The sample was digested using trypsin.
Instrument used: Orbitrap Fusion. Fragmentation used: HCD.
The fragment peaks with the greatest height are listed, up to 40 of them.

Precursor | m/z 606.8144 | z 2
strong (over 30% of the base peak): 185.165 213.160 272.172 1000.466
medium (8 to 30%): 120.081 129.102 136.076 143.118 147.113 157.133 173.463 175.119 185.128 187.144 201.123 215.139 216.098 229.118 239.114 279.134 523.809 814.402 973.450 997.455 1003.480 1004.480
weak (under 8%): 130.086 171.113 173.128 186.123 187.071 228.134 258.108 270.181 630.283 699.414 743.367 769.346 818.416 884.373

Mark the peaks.
175.119 y1
272.172 y2
630.283 y5
743.367 y6
814.402 y7
1000.466 y9
213.160 b2
270.181 b3
185.165 a2
157.133 AL-CO internal
185.128 AL internal
187.071 GE internal
228.134 LN internal
258.108 GEA internal

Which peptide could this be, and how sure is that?
IVGEALNEDPR
Certainty: 0.99
Close rivals: none

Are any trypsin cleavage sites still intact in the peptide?
No missed cleavages.

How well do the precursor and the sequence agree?
By calculation the m/z is 606.8146, which means an error of -0.3 ppm.

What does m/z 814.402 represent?
The m/z 814.402 peak is y7, meaning the last 7 residues (ALNEDPR), charge 1+.